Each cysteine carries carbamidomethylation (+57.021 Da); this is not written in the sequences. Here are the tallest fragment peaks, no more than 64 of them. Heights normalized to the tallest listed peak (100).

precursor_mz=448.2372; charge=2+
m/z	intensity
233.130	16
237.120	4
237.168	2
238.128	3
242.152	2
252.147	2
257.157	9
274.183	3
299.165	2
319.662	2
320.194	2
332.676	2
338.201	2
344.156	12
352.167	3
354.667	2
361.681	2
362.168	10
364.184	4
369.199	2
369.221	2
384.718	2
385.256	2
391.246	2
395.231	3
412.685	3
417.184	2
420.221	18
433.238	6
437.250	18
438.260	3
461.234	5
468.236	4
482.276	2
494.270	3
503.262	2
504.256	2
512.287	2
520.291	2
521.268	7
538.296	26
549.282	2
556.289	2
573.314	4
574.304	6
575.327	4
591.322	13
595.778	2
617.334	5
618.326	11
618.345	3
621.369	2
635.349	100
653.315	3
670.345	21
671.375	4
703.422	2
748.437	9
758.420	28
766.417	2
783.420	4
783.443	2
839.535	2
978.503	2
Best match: M[Oxidation]LPTYVR (confident)
Modified residues: oxidation on M1
Precursor error: -3.9 ppm
Explained intensity: 56%
Bond coverage: 5 of 6
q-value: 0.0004
Measured neutral mass: 894.460 Da
Fragment annotation: y5 635.349, y4 538.296, y3 437.250, y3-NH3 420.221, a2 233.130, y5-NH3 618.326, int. PTY 362.168, y6 748.437, y2-NH3 257.157, y4-NH3 521.268, int. PTYV 461.234, y5-H2O 617.334, int. TYV 364.184, y2 274.183, y4-H2O 520.291

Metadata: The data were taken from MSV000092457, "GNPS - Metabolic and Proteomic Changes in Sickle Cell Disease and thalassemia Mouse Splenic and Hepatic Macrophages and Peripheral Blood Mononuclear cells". The biological material was derived from Mus musculus. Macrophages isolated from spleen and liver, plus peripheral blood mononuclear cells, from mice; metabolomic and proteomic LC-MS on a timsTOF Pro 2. Sample details: material: spleen macrophages; health: beta-thalassemia; genotype: Hbbth3/+ (heterozygous beta1/beta2 globin deletion). Enzymatic digestion was performed using trypsin. Note that the instrument was timsTOF Pro 2.